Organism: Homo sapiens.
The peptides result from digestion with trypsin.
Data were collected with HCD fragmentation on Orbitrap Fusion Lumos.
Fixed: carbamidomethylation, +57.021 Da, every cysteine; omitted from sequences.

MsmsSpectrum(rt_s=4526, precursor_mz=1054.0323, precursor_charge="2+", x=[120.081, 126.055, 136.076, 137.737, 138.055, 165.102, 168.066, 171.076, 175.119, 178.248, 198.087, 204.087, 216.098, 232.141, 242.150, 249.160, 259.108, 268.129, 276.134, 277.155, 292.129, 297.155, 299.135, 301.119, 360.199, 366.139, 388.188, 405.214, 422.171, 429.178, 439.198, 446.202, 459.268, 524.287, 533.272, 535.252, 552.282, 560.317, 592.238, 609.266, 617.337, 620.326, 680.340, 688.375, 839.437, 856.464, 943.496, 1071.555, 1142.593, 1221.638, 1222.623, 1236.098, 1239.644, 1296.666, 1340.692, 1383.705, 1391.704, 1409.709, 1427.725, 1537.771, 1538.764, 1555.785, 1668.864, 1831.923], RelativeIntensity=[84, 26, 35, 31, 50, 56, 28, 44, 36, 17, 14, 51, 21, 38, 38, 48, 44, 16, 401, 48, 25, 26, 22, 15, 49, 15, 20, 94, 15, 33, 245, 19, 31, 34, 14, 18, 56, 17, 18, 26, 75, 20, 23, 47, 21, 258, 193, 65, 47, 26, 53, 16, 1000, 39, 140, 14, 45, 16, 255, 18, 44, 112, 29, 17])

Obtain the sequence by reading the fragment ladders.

The precursor m/z of 1054.0323 at charge 2+ translates to a neutral mass of 2106.050 Da.

y series, C-terminal residue first, counted from water plus a proton (19.018):
y1 175.119: +156.101 = R
y2 232.141: +57.022 = G
y3 360.199: +128.058 = Q
y4 459.268: +99.069 = V
y5 560.317: +101.049 = T
y6 617.337: +57.020 = G
y7 688.375: +71.038 = A
y9 856.464: +168.089 = tentatively A + P, order unknown
y10 943.496: +87.032 = S
y11 1071.555: +128.059 = Q
y12 1142.593: +71.038 = A
y13 1239.644: +97.051 = P
y14 1340.692: +101.048 = T
y15 1427.725: +87.033 = S
y16 1555.785: +128.060 = Q
y17 1668.864: +113.079 = L/I
y18 1831.923: +163.059 = Y
Taking the last y ion from MH+ leaves 275.13 = tentatively F + Q, or K + M(+15.99), order unknown

b series (read from the N-terminus; start 1.007, a proton):
b2 276.134: +275.127 = tentatively F + Q, or K + M(+15.99), order unknown
b3 439.198: +163.064 = Y
b4 552.282: +113.084 = L/I
b5 680.340: +128.058 = Q

These singly charged ions give only part of the sequence: [gap 275.127]YLQSTPAQS[gap 168.089]AGTVQGR. L = Leu or Ile.

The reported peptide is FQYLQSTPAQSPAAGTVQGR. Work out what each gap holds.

FQ accounts for the 275.127 gap (calc. 275.127).
PA accounts for the 168.089 gap (calc. 168.090).
Whole peptide: calculated 2106.049 Da, measured 2106.050.

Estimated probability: 99%
Interpreted peaks:
1239.644 y13
276.134 b2
856.464 y9
1427.725 y15
439.198 b3
943.496 y10
1340.692 y14
1555.785 y16
405.214 internal QYL
120.081 imm(F)
617.337 y6
1071.555 y11
552.282 b4
1222.623 y13-NH3
360.199 y3
249.160 internal YL-CO
277.155 internal YL
1142.593 y12
688.375 y7
1538.764 y16-NH3
259.108 b2-NH3
232.141 y2
242.150 internal LQ
175.119 y1
136.076 imm(Y)
524.287 a4
459.268 y4
1668.864 y17
1221.638 y13-H2O
297.155 internal PAQ
292.129 internal QY
680.340 b5
216.098 internal QS
839.437 y9-NH3
620.326 y13++
1537.771 y16-H2O
535.252 b4-NH3
560.317 y5
1831.923 y18
1409.709 y15-H2O
422.171 b3-NH3
533.272 internal QYLQ
198.087 internal QS-H2O